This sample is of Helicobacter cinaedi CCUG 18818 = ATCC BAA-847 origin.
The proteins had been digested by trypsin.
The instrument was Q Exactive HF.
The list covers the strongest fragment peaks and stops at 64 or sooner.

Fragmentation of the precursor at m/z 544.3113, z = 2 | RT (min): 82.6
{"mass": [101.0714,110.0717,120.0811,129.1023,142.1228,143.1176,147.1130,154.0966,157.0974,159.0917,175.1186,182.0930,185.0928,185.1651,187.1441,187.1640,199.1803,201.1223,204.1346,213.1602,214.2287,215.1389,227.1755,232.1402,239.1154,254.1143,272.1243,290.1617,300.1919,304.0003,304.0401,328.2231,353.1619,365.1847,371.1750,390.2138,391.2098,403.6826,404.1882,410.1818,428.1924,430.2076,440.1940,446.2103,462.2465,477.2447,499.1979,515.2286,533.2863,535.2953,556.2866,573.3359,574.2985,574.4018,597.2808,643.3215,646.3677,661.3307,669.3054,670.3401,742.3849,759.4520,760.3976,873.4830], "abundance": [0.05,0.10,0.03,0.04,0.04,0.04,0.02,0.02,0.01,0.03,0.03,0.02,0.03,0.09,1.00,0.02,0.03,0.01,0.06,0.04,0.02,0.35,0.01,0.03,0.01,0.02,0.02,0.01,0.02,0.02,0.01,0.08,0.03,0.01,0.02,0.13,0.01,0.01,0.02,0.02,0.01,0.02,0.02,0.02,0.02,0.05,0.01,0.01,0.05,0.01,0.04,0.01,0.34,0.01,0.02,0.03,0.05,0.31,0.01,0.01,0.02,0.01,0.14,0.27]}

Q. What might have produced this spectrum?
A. TILVSPSWGK (confidence 99%)

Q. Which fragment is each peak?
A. 147.1130 = y1, 204.1346 = y2, 390.2138 = y3, 477.2447 = y4, 574.2985 = y5, 661.3307 = y6, 760.3976 = y7, 873.4830 = y8, 215.1389 = b2, 328.2231 = b3, 129.1023 = y1-H2O, 556.2866 = y5-H2O, 643.3215 = y6-H2O, 742.3849 = y7-H2O, 187.1441 = a2, 157.0974 = int. SP-CO, 185.0928 = int. SP, 185.1651 = int. LV-CO, 199.1803 = int. IL-CO, 213.1602 = int. LV, 227.1755 = int. IL, 254.1143 = int. SPS-H2O, 272.1243 = int. SPS, 300.1919 = int. LVS, 428.1924 = int. PSWG, 159.0917 = W immonium

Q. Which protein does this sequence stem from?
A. CDP-glycerol:poly(Glycerophosphate) glycerophosphotransferase (HCBAA847_0905, A0AAI8QGX6), residues 139 to 148.

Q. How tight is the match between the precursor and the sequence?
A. Calc. m/z 544.3109, error +0.6 ppm.